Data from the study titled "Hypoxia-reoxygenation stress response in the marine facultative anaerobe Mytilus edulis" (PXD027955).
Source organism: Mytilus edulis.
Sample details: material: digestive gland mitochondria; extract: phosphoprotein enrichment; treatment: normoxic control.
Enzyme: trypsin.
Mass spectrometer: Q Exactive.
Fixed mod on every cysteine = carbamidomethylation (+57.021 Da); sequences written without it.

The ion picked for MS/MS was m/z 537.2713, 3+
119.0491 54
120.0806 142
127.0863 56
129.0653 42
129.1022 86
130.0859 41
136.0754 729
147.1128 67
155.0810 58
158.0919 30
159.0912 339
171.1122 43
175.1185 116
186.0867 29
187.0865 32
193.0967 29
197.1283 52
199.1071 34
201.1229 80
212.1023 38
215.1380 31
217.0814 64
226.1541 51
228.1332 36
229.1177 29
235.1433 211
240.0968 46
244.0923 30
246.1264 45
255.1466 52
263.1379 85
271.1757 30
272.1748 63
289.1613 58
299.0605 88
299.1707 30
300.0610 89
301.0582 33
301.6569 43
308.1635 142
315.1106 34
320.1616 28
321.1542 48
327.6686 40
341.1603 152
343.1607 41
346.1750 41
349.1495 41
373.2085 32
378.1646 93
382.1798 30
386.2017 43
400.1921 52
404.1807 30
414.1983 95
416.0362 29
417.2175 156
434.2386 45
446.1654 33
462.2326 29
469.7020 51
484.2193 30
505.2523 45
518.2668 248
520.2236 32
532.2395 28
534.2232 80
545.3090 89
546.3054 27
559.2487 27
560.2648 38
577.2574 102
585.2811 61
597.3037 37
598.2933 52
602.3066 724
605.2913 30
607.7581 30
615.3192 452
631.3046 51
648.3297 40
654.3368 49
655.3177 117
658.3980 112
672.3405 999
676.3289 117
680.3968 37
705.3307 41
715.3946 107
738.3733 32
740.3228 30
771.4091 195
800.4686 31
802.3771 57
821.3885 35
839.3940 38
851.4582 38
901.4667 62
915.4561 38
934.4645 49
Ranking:
  YVDLGGAYVGPTQNR	very high, 99%
Formula: C71H108N20O23 | Calculated mass: 1608.7896 Da | Precursor error: +1.5 ppm | Share of listed intensity explained: 52% | Bonds covered: 11 of 14 | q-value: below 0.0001 | Measured neutral mass: 1608.792 Da | Residues the ladder does not order: Y1-V2, L4-G6
Fragment annotation:
* 127.0863 = int GP-CO
* 129.0653 = int GA
* 136.0754 = Y immonium
* 155.0810 = int GP
* 158.0919 = y1-NH3
* 171.1122 = int LG
* 175.1185 = y1
* 186.0867 = int GGA
* 199.1071 = int PT
* 201.1229 = int DL-CO
* 228.1332 = int LGG
* 229.1177 = int DL
* 235.1433 = a2
* 263.1379 = b2
* 289.1613 = y2
* 299.1707 = int LGGA
* 308.1635 = y5^2+
* 320.1616 = int YVG
* 327.6686 = y6-H2O^2+
* 343.1607 = int DLGG
* 349.1495 = int GGAY
* 378.1646 = b3
* 400.1921 = y3-NH3
* 417.2175 = y3
* 518.2668 = y4
* 597.3037 = y5-H2O
* 598.2933 = y5-NH3
* 605.2913 = b6
* 615.3192 = y5
* 648.3297 = a7
* 655.3177 = y6-NH3
* 672.3405 = y6
* 676.3289 = b7
* 771.4091 = y7
* 821.3885 = b8-H2O
* 839.3940 = b8
* 934.4645 = y8